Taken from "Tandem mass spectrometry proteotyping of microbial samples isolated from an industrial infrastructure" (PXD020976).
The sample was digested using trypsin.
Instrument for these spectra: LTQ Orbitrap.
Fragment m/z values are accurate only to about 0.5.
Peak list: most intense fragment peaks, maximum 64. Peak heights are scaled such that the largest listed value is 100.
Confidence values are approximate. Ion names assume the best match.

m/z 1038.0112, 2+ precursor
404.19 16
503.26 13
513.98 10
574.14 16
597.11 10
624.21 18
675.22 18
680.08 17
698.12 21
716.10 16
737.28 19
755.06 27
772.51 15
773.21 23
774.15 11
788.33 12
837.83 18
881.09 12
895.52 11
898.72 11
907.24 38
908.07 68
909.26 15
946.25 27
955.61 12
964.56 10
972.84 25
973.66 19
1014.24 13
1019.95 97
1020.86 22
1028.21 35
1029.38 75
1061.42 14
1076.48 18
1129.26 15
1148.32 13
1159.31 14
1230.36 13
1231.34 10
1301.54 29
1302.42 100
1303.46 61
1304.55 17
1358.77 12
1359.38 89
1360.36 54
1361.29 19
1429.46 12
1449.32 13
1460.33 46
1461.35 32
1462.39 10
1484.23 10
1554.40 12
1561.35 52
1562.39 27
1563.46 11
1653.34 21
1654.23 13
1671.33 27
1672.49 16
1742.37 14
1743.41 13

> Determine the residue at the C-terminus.
K = lysine.

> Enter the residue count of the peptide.
Residue count: 22.

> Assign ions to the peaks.
y4: 404.19
y5: 503.26
b5: 513.98
y6: 574.14
b6-H2O: 597.11
y7: 675.22
y15^2+: 680.08
b7-H2O: 698.12
b7: 716.10
b8-H2O: 755.06
b8: 773.21
b8 isotope: 774.15
y8: 788.33
y18^2+: 837.83
y19^2+: 895.52
y10: 946.25
b11: 1014.24
y11: 1061.42
b12: 1129.26
y12: 1148.32
y14: 1302.42
y14 isotope: 1303.46
y15: 1359.38
y15 isotope: 1360.36
y16: 1460.33
y16 isotope: 1461.35
b17-H2O: 1554.40
y17: 1561.35
y17 isotope: 1562.39

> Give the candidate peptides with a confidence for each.
ADVDLTTGPGSDGTLTAVAGEK
Confidence: secure